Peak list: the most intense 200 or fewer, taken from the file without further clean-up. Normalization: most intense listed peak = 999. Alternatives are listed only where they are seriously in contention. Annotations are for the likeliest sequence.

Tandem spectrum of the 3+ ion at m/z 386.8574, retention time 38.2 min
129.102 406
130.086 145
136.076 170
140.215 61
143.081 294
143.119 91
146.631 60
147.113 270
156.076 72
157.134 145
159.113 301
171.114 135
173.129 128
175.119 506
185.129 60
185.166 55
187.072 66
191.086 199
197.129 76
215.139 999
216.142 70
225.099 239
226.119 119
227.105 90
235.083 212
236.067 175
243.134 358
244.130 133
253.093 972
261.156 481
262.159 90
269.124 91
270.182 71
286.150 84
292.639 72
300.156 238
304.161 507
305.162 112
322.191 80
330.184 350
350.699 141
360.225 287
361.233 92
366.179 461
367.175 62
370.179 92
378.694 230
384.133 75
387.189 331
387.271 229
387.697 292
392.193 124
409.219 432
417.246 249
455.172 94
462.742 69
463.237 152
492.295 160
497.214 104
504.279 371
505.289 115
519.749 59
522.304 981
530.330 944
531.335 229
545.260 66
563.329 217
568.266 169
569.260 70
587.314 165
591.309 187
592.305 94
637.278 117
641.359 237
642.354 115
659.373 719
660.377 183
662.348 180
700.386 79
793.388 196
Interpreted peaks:
m/z 175.119: y1+
m/z 244.130: y4-NH3++
m/z 286.150: y2-H2O+
m/z 304.161: y2+
m/z 305.162: y2+ iso1
m/z 366.179: b3+
m/z 417.246: y3+
m/z 497.214: b4+
m/z 504.279: y4+
m/z 591.309: y5+
m/z 637.278: b6-H2O+
m/z 662.348: y6+
m/z 793.388: y7+
Putative peptide: LDHMASSIER
ID confidence: confident
Other possibilities: n/a
Formula: C47H79N15O17S; Error: +0.4 ppm; Share of listed intensity explained: 18%; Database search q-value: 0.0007; Termini: one end was not made by the enzyme; Order not fixed by the main ion series: L1-H3

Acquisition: The sample material stems from Mus musculus. Proteins were subjected to digestion with trypsin. Acquisition: HCD on Orbitrap Exploris 480.